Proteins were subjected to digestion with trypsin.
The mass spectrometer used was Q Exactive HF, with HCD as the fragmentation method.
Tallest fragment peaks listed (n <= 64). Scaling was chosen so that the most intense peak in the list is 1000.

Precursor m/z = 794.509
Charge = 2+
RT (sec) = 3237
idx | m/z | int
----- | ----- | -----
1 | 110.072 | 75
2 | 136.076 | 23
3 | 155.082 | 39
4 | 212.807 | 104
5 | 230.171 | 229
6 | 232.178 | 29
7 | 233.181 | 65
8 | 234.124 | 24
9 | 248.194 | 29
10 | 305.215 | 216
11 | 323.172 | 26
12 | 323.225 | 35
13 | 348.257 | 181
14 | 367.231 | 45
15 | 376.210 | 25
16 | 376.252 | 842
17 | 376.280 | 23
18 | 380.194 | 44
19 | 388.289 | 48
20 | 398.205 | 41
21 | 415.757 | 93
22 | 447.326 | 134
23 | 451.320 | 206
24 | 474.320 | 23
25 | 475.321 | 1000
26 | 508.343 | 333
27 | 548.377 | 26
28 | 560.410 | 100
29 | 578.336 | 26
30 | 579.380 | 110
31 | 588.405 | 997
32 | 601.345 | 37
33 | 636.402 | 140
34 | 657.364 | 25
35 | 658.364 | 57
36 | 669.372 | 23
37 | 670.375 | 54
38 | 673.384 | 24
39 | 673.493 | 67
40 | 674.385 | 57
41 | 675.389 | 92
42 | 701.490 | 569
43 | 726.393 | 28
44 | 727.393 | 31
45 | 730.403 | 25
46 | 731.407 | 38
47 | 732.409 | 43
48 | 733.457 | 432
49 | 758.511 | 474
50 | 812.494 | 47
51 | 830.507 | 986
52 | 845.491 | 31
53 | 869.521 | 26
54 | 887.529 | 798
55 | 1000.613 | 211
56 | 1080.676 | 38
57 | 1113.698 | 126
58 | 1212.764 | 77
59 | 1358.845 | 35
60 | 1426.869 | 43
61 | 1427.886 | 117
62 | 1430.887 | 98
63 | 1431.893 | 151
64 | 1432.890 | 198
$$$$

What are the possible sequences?
[+304.2071]-AVLLGPPGAGK[+304.2071]
How sure: 99%
Next best: nothing close

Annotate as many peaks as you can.
- 475.321: b(2)
- 588.405: b(3)
- 830.507: y(6)
- 376.252: b(1)
- 887.529: y(7)
- 701.490: b(4)
- 758.511: b(5)
- 733.457: y(5)
- 508.343: y(2)
- 305.215: intact tag
- 1000.613: y(8)
- 451.320: y(1)
- 348.257: a(1)
- 636.402: y(4)
- 447.326: a(2)
- 1113.698: y(9)
- 579.380: y(3)
- 560.410: a(3)
- 415.757: y(6)++
- 1212.764: y(10)
- 673.493: a(4)
- 367.231: y(5)++
- 380.194: int(PPGAG)
- 155.082: int(GP)
- 1080.676: b(9)
- 323.172: int(PPGA)

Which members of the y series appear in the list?
y1, y2, y3, y4, y5, y6, y7, y8, y9 and y10.

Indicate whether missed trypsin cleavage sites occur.
Zero.

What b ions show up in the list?
b1, b2, b3, b4, b5 and b9.